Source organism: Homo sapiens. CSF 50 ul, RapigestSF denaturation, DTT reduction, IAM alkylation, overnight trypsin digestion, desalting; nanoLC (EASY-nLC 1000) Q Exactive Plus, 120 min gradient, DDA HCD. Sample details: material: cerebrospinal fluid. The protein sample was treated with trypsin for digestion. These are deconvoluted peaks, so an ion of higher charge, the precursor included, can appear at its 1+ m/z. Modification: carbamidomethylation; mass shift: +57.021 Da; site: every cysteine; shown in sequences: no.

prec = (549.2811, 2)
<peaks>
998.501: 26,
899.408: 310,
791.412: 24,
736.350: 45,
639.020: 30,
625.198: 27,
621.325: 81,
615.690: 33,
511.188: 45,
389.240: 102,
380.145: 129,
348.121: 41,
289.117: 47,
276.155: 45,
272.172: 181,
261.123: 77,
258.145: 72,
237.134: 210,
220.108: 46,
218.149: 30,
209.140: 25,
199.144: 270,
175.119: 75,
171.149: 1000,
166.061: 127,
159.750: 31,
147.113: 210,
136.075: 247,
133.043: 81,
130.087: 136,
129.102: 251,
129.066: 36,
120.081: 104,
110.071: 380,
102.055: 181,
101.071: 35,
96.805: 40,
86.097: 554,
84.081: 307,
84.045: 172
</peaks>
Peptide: VVYDTMIEK
Probability correct: 99%
PTMs: none; Formula: C49H80N10O16S; Error: +0.2 ppm; Bond coverage: 7 of 8; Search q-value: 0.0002; Organism: Homo sapiens; Neutral mass: 1096.548 Da; Order not fixed by the main ion series: T5-M6
Peak identities: 171.15: a2, 86.10: Imm-L/I, 899.41: y7, 84.08: Imm-K-NH3, 199.14: b2, 129.10: y1-H2O, 136.08: Imm-Y, 147.11: y1, 102.06: Imm-E, 84.05: Imm-E-H2O, 130.09: y1-NH3, 380.15: int. YDT, 389.24: y3, 621.33: y5, 258.15: y2-H2O, 511.19: int. YDTM, 276.16: y2, 736.35: y6, 348.12: int. DTM, 998.50: y8